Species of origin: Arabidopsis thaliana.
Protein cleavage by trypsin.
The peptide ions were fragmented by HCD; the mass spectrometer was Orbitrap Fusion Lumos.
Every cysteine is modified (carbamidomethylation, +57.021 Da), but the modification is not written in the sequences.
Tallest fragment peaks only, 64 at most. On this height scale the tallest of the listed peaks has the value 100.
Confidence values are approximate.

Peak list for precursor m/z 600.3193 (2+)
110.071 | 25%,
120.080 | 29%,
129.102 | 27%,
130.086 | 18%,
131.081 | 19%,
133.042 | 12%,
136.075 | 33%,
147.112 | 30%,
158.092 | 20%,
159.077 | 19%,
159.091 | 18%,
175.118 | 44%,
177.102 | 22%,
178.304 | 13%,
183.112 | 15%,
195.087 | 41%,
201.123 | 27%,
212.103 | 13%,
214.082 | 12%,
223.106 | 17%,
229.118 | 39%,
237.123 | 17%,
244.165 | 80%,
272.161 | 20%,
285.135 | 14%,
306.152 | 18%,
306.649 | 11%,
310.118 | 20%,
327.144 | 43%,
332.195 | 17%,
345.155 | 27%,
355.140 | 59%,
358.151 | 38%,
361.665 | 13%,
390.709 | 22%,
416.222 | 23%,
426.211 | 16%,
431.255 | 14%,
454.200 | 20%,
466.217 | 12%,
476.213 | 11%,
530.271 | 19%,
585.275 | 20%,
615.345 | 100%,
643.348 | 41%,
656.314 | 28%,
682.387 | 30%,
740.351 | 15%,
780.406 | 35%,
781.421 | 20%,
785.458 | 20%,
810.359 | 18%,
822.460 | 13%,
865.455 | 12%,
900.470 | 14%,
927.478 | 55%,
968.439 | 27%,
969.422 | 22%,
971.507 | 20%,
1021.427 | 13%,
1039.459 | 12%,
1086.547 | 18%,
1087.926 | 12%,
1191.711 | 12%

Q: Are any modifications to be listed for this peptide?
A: None to report.

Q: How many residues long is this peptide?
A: Residues: 12.

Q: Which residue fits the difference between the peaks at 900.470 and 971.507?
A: A residue mass of 71.037, that of alanine (A), matches the observed gap of 71.037.

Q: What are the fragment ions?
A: 147.11 = y1 +K, 332.20 = y3 +GQ, 431.26 = y4 +V, 615.35 = y6 +PS, 785.46 = y8 +GL, 900.47 = y9 +D, 971.51 = y10 +A, 1086.55 = y11 +D, 229.12 = b2 +ID, 129.10 = y1-H2O, 130.09 = y1-NH3, 454.20 = b5-H2O, 201.12 = a2, 272.16 = a3

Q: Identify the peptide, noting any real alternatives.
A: IDADGLPSVGQK
Chance of being right: 99%
Competing matches: n/a